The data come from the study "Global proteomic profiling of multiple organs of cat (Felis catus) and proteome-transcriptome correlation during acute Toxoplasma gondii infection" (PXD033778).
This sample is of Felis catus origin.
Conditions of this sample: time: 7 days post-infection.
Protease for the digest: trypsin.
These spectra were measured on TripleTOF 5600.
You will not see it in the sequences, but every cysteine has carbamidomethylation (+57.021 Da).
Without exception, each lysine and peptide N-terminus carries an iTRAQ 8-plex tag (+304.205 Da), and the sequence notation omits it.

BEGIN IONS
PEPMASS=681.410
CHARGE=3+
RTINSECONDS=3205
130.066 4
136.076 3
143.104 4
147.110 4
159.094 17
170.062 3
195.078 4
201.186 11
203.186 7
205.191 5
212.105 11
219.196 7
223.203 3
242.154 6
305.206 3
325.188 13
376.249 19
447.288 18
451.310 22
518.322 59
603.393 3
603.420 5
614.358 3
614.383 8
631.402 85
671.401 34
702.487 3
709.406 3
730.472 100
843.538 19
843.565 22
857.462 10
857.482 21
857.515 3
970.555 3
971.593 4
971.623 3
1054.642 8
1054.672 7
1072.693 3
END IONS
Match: AAALVLQTIWGYK
How sure: 99%
Formula: C83[13C]14H156N22[15N]2O23; Intensity explained: 74%; Cleavages seen: 12 of 12; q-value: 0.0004; From protein: Catenin delta 1 (CTNND1, A0ABI8A0H2); Protein positions: 821-833; Order not fixed by the main ion series: none
Interpreted peaks:
b5	730.472
b4	631.402
b3	518.322
y3	671.401
b6	843.565
y1	451.310
y4	857.482
b1	376.249
b2	447.288
imm(W)	159.094
y2	614.383
b8-H2O	1054.642
y5	970.555
b7	971.623
imm(Y)	136.076